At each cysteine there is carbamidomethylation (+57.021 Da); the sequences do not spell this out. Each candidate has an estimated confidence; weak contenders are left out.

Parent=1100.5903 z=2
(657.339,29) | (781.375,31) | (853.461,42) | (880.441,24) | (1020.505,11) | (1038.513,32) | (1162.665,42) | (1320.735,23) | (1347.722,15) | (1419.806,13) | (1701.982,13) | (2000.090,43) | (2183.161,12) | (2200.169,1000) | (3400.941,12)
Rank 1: EAPDSPAIVSAPLVPVPVCPGK (probable, 90%)
PTMs: only the fixed ones
Elemental formula: C99H162N24O30S
Share of listed intensity explained: 97%
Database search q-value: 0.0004
Observed mass: 2199.166 Da
Order taken from the database: E1-A2, P3-I8, S10-A11, P12-V14, P15-V16, P17-K22
Annotated peaks: 2200.169 precursor | 2000.090 y20 | 1162.665 y11 | 853.461 y8 | 1038.513 b11 | 781.375 b8 | 657.339 y6 | 880.441 b9 | 1320.735 y13 | 1347.722 b14 | 1419.806 y14 | 1020.505 b11-18

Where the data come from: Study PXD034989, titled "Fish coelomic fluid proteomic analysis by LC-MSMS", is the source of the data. The sample: organism: Oncorhynchus mykiss. Peptides were generated by digestion with trypsin. The experiment used timsTOF Pro as its mass spectrometer.